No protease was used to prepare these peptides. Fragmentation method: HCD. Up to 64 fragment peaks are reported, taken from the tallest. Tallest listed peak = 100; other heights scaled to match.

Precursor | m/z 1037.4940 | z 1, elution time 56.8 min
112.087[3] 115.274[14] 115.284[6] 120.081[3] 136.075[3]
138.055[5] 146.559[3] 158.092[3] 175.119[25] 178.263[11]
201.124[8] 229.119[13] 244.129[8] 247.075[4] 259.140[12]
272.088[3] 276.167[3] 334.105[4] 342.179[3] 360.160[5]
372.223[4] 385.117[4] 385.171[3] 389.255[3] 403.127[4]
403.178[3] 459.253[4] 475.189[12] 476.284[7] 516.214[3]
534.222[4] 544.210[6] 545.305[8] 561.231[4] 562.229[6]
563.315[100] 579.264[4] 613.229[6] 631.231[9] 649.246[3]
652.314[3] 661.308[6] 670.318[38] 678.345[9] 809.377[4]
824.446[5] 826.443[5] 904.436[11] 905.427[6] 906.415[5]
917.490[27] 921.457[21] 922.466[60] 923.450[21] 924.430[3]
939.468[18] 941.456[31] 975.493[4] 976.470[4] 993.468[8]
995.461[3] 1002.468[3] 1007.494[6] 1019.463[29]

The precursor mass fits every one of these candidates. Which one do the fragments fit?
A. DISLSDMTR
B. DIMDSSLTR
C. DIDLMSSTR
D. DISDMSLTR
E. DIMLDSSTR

Candidate B.

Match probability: 99%
Ion assignments: immonium R-NH3 at 112.087; y1 at 175.119; a2 at 201.124; b2 at 229.119; internal-MD at 247.075; y2 at 276.167; internal-MDS at 334.105; b3 at 360.160; y3 at 389.255; y4-NH3 at 459.253; b4 at 475.189; y4 at 476.284; b5-H2O at 544.210; y5-H2O at 545.305; y5 at 563.315; b6-H2O at 631.231; b6 at 649.246; y6-NH3 at 661.308; y6 at 678.345; y7 at 809.377; y8-NH3 at 905.427; y8 at 922.466